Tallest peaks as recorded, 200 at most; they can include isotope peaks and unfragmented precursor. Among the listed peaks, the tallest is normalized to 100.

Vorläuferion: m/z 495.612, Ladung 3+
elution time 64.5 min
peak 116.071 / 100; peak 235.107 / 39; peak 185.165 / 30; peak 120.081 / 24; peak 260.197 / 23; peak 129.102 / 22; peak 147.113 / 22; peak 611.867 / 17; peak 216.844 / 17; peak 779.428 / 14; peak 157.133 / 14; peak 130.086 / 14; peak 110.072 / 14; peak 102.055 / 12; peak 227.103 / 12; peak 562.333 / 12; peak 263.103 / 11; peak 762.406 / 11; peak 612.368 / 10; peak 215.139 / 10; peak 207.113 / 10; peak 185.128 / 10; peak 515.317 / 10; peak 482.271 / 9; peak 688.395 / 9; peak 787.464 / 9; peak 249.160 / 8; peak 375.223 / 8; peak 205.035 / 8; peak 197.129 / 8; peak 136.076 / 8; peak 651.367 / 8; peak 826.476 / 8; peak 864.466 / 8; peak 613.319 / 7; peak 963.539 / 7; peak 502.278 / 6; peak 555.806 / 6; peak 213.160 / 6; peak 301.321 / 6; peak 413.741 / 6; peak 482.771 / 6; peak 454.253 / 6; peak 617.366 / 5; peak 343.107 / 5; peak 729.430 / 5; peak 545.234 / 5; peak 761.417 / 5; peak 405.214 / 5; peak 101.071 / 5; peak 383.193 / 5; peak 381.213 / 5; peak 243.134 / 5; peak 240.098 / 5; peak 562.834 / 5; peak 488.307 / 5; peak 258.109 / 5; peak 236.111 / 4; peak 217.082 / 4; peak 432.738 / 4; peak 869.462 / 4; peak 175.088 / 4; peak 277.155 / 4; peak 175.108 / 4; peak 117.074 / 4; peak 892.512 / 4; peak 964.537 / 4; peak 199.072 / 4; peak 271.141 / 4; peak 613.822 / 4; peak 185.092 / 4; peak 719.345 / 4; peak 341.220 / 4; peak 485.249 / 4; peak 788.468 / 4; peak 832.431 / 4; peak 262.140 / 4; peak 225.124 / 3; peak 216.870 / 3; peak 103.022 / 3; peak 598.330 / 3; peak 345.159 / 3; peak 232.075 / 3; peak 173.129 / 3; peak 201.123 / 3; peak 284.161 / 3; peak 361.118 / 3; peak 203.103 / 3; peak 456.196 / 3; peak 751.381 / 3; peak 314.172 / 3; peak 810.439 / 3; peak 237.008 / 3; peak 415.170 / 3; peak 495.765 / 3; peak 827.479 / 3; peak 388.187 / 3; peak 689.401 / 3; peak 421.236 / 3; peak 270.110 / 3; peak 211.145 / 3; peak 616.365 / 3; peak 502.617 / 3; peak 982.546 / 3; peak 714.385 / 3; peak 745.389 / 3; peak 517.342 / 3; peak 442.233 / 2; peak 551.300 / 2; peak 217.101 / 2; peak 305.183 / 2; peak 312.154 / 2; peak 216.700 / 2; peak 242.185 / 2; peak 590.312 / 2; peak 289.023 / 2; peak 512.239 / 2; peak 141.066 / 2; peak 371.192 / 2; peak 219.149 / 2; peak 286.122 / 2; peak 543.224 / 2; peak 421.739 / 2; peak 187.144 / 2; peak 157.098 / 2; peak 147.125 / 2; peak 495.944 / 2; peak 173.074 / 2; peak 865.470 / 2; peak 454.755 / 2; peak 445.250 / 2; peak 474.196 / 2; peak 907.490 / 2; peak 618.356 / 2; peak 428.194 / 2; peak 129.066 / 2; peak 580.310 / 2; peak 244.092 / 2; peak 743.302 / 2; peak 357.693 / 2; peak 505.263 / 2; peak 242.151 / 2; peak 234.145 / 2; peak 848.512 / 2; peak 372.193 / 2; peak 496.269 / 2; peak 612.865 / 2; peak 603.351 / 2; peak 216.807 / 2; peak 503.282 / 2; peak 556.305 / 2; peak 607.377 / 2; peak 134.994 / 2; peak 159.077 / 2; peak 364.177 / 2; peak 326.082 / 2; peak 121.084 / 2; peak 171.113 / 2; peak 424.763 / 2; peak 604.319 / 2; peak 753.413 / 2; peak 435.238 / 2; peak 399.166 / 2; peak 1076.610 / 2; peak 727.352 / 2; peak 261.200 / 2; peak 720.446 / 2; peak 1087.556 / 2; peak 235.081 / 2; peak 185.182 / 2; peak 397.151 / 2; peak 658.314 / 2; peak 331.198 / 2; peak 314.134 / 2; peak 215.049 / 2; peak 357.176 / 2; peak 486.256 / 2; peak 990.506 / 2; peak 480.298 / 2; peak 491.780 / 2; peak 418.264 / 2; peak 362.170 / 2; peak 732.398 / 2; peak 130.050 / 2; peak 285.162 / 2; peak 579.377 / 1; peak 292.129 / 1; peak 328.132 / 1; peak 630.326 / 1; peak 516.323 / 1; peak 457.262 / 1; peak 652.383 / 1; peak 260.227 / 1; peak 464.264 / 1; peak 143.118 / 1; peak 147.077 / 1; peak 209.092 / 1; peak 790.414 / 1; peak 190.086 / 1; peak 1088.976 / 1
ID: DFVIRTHLQDLK (high, 99%)
Molecular formula: C67H109N19O19 | Explained intensity: 27% | Cleavages seen: 8 of 11 | Order not shown by the fragments: D1-F2, I4-T6
Interpreted peaks: y1 = 147.113, y2 = 260.197, y3 = 375.223, y5 = 616.365, y9^2 = 562.333, y10^2 = 611.867, b2 = 263.103, b3 = 362.170, b6 = 732.398, b7 = 869.462, b7^2 = 435.238, b8 = 982.546, b8^2 = 491.780, b9^2 = 555.806, b10^2 = 613.319, y1-18 = 129.102, y1-17 = 130.086, y2-18 = 242.185, y10-17^2 = 603.351, b10-18^2 = 604.319, a2 = 235.107, int LQD = 357.176, imm Q = 101.071, imm H = 110.072, imm F = 120.081, imm F 13C = 121.084, a2 13C = 236.111, y2 13C = 261.200, b9^2 13C = 556.305, y9^2 13C = 562.834, y10^2 13C = 612.368, y10^2 13C2 = 612.865, b10^2 13C = 613.822
Another precursor seems to contribute: VIQYLLDK (2+), giving b2 = 213.160, y2 = 262.140, b3 = 341.220, y4 = 488.307, b5 = 617.366, y5 = 651.367, y6 = 779.428, y7 = 892.512

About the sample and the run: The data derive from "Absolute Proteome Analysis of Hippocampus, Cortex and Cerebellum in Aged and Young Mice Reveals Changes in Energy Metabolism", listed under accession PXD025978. Material from Mus musculus was analysed. Cleaved with trypsin. Data were collected with HCD fragmentation on Q Exactive HF.